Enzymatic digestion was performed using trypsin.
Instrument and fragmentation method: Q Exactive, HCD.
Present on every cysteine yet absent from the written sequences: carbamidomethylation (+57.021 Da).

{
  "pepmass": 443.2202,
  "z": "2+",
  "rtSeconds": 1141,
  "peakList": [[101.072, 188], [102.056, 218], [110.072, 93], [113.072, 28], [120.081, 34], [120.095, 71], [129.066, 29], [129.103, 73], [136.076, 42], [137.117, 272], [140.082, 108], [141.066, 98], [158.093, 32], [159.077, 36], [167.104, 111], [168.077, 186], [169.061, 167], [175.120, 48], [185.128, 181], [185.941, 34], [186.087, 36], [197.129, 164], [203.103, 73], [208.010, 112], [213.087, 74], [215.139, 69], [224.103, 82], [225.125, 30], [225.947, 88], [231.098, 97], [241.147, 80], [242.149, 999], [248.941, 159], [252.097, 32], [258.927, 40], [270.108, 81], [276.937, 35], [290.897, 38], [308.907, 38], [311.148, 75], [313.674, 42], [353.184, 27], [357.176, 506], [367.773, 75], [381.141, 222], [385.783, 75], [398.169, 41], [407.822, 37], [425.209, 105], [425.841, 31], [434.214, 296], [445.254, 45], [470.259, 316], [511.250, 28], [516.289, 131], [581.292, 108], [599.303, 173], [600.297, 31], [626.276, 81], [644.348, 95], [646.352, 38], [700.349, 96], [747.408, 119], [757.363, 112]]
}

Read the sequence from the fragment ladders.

A neutral mass of 884.426 Da follows from the precursor at m/z 443.2202 with charge 2+.

From the C-terminus, the y series, with water plus one proton (19.018) as its origin:
y1 185.128: +166.110 = R(+10.01)
y2 242.149: +57.021 = G
y3 357.176: +115.027 = D
y4 470.259: +113.083 = L/I
y5 599.303: +129.044 = E
y6 700.349: +101.046 = T
Difference between MH+ and the last y ion: 185.08 = tentatively A + N, or G + Q, order unknown

Result: [185.08]TELDGR[Label:13C(6)15N(4)], incomplete where a mass is shown. Any L could be I.

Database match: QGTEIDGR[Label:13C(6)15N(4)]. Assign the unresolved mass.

Gap 185.08 -> QG (185.080)
The peptide's calculated mass is 884.423 Da.

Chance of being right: 99%
Explained peaks:
- 101.072: a1
- 102.056: immonium E
- 141.066: GT-H2O internal
- 158.093: a2
- 159.077: GT internal
- 168.077: b2-H2O
- 169.061: b2-NH3
- 185.128: y1
- 186.087: b2
- 203.103: TE-CO internal
- 213.087: TE-H2O internal
- 225.125: y2-NH3
- 231.098: TE internal
- 242.149: y2
- 270.108: b3-NH3
- 357.176: y3
- 398.169: b4-H2O
- 434.214: precursor-H2O++
- 470.259: y4
- 511.250: b5-H2O
- 581.292: y5-H2O
- 599.303: y5
- 626.276: b6-H2O
- 700.349: y6